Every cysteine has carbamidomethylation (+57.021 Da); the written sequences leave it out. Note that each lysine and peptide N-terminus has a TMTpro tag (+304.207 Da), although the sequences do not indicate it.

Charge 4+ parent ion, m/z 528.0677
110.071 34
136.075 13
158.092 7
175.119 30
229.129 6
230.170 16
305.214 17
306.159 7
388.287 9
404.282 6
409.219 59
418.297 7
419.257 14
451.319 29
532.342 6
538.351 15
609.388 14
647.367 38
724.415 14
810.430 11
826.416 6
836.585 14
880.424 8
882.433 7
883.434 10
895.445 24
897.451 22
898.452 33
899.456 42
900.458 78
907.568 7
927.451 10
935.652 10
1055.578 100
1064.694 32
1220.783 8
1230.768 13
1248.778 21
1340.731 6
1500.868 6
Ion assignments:
- 110.071: imm H
- 305.214: whole tag
- 404.282: b1
- 451.319: y1
- 538.351: y2
- 609.388: y3
- 724.415: y4
- 836.585: b2
- 935.652: b3
- 1064.694: b4
- 1220.783: a6
- 1230.768: b6-H2O
- 1248.778: b6
- 1500.868: b8
Rank 1: VKVEPSHDASK
Confidence in the match: 99%
Other possibilities: none found
Modifications: only the fixed ones | Elemental formula: C75[13C]21H160N18[15N]6O27 | Theoretical neutral mass: 2108.2411 Da | Cleavages seen: 9 of 10 | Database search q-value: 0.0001 | Source protein: Filamin-A (Flna, Q8BTM8) | Protein's organism: Mus musculus | Measured neutral mass: 2108.242 Da | Residues the ladder does not order: P5-S6

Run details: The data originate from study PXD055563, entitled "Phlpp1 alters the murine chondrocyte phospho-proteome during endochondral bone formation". Origin (species): Mus musculus. Sample details: material: chondrocytes; extract: total protein (unenriched); fraction: 10. The digestion used trypsin. The instrument used was Orbitrap Fusion Lumos.